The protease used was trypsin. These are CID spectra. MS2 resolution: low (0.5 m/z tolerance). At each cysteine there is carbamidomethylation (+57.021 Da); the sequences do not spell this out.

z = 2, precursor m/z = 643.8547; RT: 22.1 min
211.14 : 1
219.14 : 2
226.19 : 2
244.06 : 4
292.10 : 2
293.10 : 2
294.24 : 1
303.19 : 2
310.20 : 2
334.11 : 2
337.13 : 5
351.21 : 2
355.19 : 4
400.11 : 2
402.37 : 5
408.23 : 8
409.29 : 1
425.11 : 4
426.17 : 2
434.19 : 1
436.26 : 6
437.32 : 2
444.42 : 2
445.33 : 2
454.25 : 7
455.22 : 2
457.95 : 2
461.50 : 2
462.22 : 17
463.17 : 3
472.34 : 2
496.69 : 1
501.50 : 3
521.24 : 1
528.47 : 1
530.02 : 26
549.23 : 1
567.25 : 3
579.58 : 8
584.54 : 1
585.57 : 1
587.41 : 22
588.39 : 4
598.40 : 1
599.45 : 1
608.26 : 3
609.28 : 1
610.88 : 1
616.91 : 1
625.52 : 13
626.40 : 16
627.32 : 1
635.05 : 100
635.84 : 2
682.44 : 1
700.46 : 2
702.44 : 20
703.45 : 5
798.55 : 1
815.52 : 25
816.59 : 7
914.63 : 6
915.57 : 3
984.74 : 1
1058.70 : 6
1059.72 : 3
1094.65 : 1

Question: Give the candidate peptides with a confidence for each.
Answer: EVGSVLDGKVQR (99%)

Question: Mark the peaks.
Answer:
402.37  y3
587.41  y5
702.44  y6
815.52  y7
408.23  y7++
914.63  y8
457.95  y8++
501.50  y9++
1058.70  y10
530.02  y10++
579.58  y11++
700.46  b7
355.19  b4-H2O
454.25  b5-H2O
444.42  a5
635.05  parent-H2O++
455.22  b5-H2O isotope
588.39  y5 isotope
703.45  y6 isotope
816.59  y7 isotope
915.57  y8 isotope
1059.72  y10 isotope